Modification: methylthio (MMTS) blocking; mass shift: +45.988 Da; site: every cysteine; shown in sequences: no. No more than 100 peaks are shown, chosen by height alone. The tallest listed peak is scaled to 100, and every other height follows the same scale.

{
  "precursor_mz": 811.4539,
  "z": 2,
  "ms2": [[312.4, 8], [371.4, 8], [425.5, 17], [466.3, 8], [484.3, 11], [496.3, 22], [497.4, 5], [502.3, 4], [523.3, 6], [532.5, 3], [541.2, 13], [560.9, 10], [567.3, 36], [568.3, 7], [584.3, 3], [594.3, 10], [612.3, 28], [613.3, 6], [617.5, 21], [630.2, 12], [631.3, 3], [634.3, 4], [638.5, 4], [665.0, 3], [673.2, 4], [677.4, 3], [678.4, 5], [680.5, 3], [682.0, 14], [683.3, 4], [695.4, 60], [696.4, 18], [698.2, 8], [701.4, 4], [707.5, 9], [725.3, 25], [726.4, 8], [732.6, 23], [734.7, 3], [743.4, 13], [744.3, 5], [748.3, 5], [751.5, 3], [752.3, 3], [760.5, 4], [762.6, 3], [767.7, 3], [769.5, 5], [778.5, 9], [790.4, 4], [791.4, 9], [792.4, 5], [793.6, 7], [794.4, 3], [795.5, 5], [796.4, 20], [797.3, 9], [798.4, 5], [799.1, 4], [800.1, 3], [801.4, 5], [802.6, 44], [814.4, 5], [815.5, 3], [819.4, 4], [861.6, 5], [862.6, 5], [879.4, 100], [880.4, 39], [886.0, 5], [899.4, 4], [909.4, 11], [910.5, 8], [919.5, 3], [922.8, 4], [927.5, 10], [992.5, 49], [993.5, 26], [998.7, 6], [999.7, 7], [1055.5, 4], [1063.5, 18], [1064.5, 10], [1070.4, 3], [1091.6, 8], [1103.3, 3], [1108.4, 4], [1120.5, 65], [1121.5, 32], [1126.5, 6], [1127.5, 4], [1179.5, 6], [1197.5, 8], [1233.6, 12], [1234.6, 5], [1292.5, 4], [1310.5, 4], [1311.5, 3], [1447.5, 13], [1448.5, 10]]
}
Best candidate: SATELGALAIQAALHR, secure, 99%
Mods: none
Chemical formula: C70H120N22O22
Monoisotopic mass: 1620.8948 Da
Precursor error: -0.9 ppm
Share of listed intensity explained: 79%
Backbone bonds with an ion: 13 of 15
Source protein: Acetyl-CoA acetyltransferase, mitochondrial (BEMITA_LOCUS9651, A0A9P0G5I0)
Species: Bemisia tabaci
Observed mass: 1620.893 Da
Residues whose order the peaks leave open: S1-A2, L14-H15
Peak annotations:
mz,ion
425.5,y_3
496.3,y_4
567.3,y_5
695.4,y_6
879.4,y_8
992.5,y_9
1063.5,y_10
1120.5,y_11
560.9,y_11(2+)
1233.6,y_12
617.5,y_12(2+)
682.0,y_13(2+)
732.6,y_14(2+)
502.3,b_5
630.2,b_7
743.4,b_8
814.4,b_9
927.5,b_10
1055.5,b_11
1126.5,b_12
1197.5,b_13
1447.5,b_15
677.4,y_6-18
790.4,y_7-18
791.4,y_7-17
484.3,b_5-18
541.2,b_6-18
612.3,b_7-18
725.3,b_8-18
796.4,b_9-18
909.4,b_10-18
1179.5,b_13-18
802.6,p-18(2+)
497.4,y_4 isotope
568.3,y_5 isotope
613.3,b_7-18 isotope
631.3,b_7 isotope
696.4,y_6 isotope
726.4,b_8-18 isotope
744.3,b_8 isotope
792.4,y_7-17 isotope
797.3,b_9-18 isotope
815.5,b_9 isotope
880.4,y_8 isotope
910.5,b_10-18 isotope
993.5,y_9 isotope
1064.5,y_10 isotope
1121.5,y_11 isotope
1127.5,b_12 isotope
1234.6,y_12 isotope
1448.5,b_15 isotope

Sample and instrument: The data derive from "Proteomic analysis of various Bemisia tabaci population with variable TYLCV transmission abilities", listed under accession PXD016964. The analysed material came from Bemisia tabaci. The sample: material: whole adult insects; medium: cotton seedlings. The peptides come from proteins digested with trypsin. Measured on LTQ Orbitrap Velos. Fragment m/z values are accurate only to about 0.5.